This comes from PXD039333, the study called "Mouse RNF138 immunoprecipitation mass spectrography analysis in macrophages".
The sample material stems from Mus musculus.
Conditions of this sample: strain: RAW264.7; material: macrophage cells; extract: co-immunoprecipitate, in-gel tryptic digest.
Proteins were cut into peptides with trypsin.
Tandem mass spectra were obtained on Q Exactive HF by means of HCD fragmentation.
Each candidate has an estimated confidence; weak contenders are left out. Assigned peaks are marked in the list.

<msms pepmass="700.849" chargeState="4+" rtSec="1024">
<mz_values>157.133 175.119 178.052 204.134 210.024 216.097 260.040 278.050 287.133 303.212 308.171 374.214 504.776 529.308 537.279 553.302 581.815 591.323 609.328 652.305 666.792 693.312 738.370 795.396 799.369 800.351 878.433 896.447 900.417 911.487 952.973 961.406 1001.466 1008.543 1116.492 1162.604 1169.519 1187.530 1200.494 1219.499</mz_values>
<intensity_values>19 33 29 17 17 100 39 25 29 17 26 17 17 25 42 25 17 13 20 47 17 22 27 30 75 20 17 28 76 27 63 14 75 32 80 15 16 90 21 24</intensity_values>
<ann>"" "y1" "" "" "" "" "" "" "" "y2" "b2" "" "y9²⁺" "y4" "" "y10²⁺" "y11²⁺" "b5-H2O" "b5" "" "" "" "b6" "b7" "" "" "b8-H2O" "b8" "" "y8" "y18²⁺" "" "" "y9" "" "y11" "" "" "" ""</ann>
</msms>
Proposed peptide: H[+57.0215]LTTVEGTPGTTEQEGPPPDGLPEKR
Conf.: outside chance, 35%
Measured neutral mass: 2799.367 Da